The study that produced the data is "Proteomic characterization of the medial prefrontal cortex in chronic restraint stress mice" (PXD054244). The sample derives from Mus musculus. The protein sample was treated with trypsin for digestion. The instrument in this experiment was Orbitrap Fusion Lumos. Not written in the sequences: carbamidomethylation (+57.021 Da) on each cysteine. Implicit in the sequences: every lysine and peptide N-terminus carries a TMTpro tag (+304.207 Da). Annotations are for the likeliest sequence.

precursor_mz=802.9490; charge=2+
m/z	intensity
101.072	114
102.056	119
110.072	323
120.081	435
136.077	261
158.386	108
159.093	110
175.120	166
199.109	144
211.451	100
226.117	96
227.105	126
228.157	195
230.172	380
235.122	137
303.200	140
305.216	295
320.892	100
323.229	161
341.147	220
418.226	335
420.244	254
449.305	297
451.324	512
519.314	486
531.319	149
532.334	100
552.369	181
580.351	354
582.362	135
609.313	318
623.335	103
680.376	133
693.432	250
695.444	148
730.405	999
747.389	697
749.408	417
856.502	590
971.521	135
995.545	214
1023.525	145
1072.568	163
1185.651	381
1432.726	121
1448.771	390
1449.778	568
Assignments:
102.056 → E immonium
136.077 → Y immonium
305.216 → intact tag
420.244 → b1+
451.324 → y1+
582.362 → y2+
971.521 → y5+
995.545 → a6+
1023.525 → b6+
1072.568 → y6+
1185.651 → y7+
Best match: DITYEPMK
ID confidence: high
Mods: only the fixed ones; Molecular formula: C60[13C]14H119N11[15N]4O21S; Calculated mass: 1603.8777 Da; Intensity explained: 21%; Backbone bonds with an ion: 5 of 7; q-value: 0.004; Species: Mus musculus; Measured neutral mass: 1603.883 Da